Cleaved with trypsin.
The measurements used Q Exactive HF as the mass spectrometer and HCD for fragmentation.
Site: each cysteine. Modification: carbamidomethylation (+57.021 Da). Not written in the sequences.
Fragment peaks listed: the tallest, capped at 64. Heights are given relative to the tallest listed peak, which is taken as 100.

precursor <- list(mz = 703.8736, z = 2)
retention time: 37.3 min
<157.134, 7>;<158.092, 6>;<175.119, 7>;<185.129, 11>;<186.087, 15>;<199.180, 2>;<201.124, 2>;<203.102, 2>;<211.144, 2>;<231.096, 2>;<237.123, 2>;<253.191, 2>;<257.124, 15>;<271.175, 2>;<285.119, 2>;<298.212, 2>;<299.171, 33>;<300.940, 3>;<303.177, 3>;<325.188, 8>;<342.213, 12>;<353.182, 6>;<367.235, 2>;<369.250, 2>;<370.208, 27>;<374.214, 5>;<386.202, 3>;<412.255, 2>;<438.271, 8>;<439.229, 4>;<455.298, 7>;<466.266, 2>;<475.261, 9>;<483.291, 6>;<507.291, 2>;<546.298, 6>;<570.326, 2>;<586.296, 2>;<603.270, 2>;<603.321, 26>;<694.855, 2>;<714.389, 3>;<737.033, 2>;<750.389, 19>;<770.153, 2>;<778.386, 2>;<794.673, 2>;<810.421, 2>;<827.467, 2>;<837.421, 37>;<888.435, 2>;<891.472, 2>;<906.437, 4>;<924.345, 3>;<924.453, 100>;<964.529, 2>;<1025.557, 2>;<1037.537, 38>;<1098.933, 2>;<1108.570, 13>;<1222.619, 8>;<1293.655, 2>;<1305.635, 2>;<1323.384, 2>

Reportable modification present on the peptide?
No.

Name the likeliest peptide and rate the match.
IANALSSFGATAQR
Reliability: secure
Competing matches: none close

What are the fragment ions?
175.12 [y1] | 303.18 [y2] | 374.21 [y3] | 475.26 [y4] | 546.30 [y5] | 603.32 [y6] | 750.39 [y7] | 837.42 [y8] | 924.45 [y9] | 1037.54 [y10] | 1108.57 [y11] | 1222.62 [y12] | 1293.66 [y13] | 185.13 [b2] | 299.17 [b3] | 370.21 [b4] | 483.29 [b5] | 570.33 [b6] | 158.09 [y1-NH3] | 586.30 [y6-NH3] | 906.44 [y9-H2O] | 353.18 [b4-NH3] | 466.27 [b5-NH3] | 157.13 [a2] | 271.18 [a3] | 342.21 [a4] | 455.30 [a5] | 186.09 [int AN] | 201.12 [int LS] | 257.12 [int ANA] | 386.20 [int NALS]

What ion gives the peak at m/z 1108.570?
m/z 1108.570 is labelled y11, which refers to the last 11 residues (ALSSFGATAQR), charge 1+.

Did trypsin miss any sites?
No missed sites.

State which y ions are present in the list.
y1, y2, y3, y4, y5, y6, y7, y8, y9, y10, y11, y12 and y13.